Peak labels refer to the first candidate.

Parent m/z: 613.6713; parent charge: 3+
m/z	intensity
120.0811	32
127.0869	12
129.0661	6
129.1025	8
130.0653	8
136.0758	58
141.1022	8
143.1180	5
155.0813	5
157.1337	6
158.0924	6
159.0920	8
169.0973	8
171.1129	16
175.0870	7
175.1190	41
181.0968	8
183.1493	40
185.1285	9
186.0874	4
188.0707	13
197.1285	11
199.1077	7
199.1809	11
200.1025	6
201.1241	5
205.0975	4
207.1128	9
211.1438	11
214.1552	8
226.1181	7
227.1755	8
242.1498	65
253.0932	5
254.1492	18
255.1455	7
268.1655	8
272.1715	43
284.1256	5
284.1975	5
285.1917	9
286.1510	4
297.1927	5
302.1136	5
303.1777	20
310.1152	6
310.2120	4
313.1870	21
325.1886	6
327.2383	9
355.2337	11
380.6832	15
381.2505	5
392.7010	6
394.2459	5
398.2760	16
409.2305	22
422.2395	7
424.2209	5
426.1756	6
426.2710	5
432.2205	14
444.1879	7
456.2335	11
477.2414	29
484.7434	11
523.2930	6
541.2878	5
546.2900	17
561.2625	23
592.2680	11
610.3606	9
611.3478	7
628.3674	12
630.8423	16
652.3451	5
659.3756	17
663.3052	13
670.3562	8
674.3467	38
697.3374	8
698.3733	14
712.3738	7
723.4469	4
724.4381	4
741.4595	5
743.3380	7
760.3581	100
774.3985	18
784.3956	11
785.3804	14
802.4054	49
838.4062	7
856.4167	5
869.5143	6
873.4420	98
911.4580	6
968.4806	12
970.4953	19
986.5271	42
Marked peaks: 760.3581 -> y7 | 873.4420 -> y8 | 175.1190 -> y1 | 477.2414 -> y4 | 970.4953 -> y9 | 398.2760 -> b3 | 380.6832 -> y7^2 | 663.3052 -> y6 | 628.3674 -> b5 | 199.1809 -> a2 | 592.2680 -> y5 | 610.3606 -> b5-H2O | 227.1755 -> b2 | 743.3380 -> y7-NH3 | 158.0924 -> y1-NH3 | 869.5143 -> b7 | 284.1256 -> internal-PAD | 381.2505 -> b3-NH3 | 856.4167 -> y8-NH3 | 723.4469 -> b6-H2O
Shortlist:
#1 ILK[Carbamyl]ETLQPLPADTSNR (prob. 0.90)
Modified residues: carbamylation on K3
Formula: C79H135N23O27
Monoisotopic mass: 1837.9898 Da
Bonds covered: 10 of 15
From protein: UTP--glucose-1-phosphate uridylyltransferase (PTSG_07251, F2UEH6)
Location: 187-202
Protein's organism: Salpingoeca rosetta
Stretches of unproven order: E4-T5, L6-Q7, T13-N15

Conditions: Proteins were cut into peptides with trypsin.